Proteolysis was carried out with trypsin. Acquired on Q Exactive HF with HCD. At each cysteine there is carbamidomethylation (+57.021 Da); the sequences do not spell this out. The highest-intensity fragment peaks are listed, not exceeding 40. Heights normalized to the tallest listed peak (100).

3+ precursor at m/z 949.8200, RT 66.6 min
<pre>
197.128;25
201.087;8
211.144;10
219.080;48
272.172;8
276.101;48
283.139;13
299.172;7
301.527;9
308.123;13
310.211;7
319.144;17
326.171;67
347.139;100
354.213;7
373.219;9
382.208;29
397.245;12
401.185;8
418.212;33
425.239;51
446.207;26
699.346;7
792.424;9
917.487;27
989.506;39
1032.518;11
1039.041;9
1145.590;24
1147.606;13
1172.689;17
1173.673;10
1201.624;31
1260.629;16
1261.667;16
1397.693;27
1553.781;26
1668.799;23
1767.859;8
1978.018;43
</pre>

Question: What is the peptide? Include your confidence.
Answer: M[Oxidation]AGAVPVEVPLVDGVHDLDAMASAITPR
Estimated probability: 0.99
Runners-up: none

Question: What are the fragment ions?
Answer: 197.13 (internal-VP), 211.14 (internal-PL), 219.08 (b2), 272.17 (y2), 276.10 (b3), 283.14 (b4-CH4SO), 299.17 (internal-AGAV), 310.21 (internal-VPL), 319.14 (a4), 326.17 (internal-PVE), 347.14 (b4), 373.22 (y3), 382.21 (b5-CH4SO), 418.21 (a5), 425.24 (internal-VPVE), 446.21 (b5), 699.35 (y13++), 917.49 (y9), 989.51 (y19++), 1032.52 (y10), 1039.04 (y20++), 1145.59 (y11), 1201.62 (y23++), 1260.63 (y12), 1397.69 (y13), 1553.78 (y15), 1668.80 (y16), 1767.86 (y17), 1978.02 (y19)

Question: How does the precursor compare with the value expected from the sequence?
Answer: The theoretical m/z is 949.8175, which gives an error of +2.6 ppm.